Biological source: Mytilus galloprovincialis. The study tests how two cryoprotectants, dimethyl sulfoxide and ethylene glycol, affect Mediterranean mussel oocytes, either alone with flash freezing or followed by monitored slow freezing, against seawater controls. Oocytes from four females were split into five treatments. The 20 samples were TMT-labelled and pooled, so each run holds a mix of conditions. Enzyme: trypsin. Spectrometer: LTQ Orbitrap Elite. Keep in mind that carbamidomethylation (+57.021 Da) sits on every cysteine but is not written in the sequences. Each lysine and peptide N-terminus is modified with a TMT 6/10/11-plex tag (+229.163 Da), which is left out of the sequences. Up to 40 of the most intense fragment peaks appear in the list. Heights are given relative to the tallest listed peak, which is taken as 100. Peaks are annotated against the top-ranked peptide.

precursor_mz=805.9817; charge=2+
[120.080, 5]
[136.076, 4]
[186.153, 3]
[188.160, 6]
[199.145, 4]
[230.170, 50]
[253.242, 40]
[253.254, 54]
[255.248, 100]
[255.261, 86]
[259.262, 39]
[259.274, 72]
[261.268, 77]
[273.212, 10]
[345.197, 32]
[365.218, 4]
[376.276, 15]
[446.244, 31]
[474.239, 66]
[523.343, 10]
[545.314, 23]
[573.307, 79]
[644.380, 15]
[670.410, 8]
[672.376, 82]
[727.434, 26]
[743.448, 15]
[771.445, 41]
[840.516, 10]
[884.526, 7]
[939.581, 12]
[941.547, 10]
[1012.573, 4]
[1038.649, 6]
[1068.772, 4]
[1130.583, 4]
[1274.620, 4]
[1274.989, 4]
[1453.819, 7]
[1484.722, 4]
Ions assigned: F immonium (120.08), int. VV (199.15), tag ion (230.17), b1 (345.20), y1 (376.28), a2 (446.24), b2 (474.24), y2 (523.34), a3 (545.31), b3 (573.31), a4 (644.38), y3 (670.41), b4 (672.38), y4 (727.43), a5 (743.45), b5 (771.45), y5 (840.52), b6 (884.53), y6 (939.58), b7 (941.55), y7 (1038.65)
Possible identities:
1. DEVVVIGFFK	near certain
Modifications: only the fixed ones
Calculated mass: 1609.9485 Da
Precursor mass error: +0.2 ppm
Bonds covered: 9 of 9
Measured neutral mass: 1609.949 Da
Order not shown by the fragments: none